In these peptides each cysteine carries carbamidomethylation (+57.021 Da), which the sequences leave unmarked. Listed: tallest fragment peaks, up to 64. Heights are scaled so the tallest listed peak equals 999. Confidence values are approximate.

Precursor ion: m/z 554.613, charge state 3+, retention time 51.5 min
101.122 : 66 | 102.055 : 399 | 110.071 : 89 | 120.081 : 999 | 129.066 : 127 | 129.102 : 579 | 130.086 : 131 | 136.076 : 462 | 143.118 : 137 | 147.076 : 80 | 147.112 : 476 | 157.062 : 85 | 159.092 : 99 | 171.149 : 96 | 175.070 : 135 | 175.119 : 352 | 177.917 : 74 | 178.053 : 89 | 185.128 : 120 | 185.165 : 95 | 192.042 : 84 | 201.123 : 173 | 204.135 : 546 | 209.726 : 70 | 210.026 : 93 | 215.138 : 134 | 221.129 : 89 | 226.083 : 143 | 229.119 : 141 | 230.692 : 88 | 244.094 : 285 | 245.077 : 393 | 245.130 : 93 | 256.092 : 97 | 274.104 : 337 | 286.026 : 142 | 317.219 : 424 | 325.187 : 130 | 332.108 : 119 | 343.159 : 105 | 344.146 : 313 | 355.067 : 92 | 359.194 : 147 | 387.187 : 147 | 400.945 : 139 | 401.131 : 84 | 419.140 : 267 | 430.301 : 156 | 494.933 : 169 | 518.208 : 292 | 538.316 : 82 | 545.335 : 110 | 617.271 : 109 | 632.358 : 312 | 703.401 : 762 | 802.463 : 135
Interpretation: SSDEVVNEVASDILGK
Reliability: secure, 99%
Modified residues: none
Formula: C69H116N18O29
Backbone bonds with an ion: 11 of 15
From protein: Dynein axonemal heavy chain 7 (DNAH7, Q8WXX0)
Observed mass: 1660.817 Da
Labelled peaks: 147.112: y1 | 204.135: y2 | 317.219: y3 | 430.301: y4 | 632.358: y6 | 703.401: y7 | 802.463: y8 | 175.070: b2 | 419.140: b4 | 518.208: b5 | 617.271: b6 | 129.102: y1-H2O | 130.086: y1-NH3 | 157.062: b2-H2O | 401.131: b4-H2O | 147.076: a2 | 256.092: int ASD-H2O | 274.104: int ASD | 332.108: int SDE | 343.159: int VNE | 344.146: int DEV | 387.187: int EVAS | 102.055: Imm-E

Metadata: The analysed material came from Homo sapiens. The sample: material: ejaculated spermatozoa. The proteins underwent trypsin digestion. Fragmentation = HCD.